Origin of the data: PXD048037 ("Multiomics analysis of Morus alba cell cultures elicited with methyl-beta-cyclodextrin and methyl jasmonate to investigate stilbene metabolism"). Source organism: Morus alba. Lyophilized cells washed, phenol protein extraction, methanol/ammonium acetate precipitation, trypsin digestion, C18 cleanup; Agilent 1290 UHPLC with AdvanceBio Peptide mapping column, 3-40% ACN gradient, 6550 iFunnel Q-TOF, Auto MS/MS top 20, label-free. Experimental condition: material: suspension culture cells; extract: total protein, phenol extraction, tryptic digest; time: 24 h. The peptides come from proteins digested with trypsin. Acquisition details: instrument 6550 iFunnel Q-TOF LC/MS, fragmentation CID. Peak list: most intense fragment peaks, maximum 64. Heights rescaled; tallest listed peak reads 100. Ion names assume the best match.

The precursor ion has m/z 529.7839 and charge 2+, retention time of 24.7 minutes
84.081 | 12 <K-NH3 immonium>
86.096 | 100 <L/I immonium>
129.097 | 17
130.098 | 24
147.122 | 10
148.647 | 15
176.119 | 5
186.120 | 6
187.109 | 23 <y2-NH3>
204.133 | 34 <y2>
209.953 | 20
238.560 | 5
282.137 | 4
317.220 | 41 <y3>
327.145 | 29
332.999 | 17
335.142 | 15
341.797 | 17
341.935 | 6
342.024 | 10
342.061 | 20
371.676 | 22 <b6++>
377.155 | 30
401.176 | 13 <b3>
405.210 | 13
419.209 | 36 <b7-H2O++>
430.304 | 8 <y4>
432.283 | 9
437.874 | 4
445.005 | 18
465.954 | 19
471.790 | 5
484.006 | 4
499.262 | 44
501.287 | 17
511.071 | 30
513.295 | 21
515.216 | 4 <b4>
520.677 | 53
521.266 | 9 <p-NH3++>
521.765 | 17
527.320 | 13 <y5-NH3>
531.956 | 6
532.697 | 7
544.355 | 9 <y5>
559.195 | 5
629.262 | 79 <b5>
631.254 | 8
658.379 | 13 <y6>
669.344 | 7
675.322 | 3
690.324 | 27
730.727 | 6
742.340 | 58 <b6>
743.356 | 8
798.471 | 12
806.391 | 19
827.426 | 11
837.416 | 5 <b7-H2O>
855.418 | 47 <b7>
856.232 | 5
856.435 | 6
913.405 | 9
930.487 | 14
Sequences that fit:
1. [Formyl]-TRDNNLLGK [fairly high]
Chemical formula: C43H75N15O16
Monoisotopic mass: 1057.5516 Da
Error: +1.5 ppm
Measured neutral mass: 1057.553 Da